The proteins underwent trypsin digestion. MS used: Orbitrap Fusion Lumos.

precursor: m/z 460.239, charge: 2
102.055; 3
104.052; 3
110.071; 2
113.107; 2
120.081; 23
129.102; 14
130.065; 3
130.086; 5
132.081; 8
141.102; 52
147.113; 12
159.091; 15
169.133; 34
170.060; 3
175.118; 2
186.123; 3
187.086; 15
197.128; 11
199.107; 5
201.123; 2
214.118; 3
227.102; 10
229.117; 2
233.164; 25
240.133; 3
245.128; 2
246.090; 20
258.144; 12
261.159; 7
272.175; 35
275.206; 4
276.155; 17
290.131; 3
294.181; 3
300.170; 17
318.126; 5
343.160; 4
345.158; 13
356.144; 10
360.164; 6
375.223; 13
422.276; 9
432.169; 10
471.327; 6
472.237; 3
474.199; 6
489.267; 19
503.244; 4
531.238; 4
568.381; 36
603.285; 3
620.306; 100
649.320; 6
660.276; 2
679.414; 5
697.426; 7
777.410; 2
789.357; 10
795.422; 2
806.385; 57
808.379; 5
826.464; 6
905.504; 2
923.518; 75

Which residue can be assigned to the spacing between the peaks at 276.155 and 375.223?
The spacing of 99.068 matches valine (V), whose residue mass is 99.068.

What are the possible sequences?
LWMNVEK (confidence 0.99)

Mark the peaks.
620.306 y5; 806.385 y6; 272.175 a2; 489.267 y4; 300.170 b2; 276.155 y2; 159.091 immonium W; 129.102 y1-H2O; 375.223 y3; 345.158 int. MNV; 258.144 y2-H2O; 147.113 y1; 789.357 y6-NH3; 432.169 int. WMN; 474.199 int. MNVE; 130.086 y1-NH3; 531.238 int. WMNV; 343.160 int. NVE; 603.285 y5-NH3; 472.237 y4-NH3; 102.055 immonium E; 104.052 immonium M
Apparently also in the isolation window: IFPVPEEPPVKK, 3+, precursor 460.60. Ions: 261.159 b2; 275.206 y2; 471.327 y4; 568.381 y5; 697.426 y6; 826.464 y7; 923.518 y8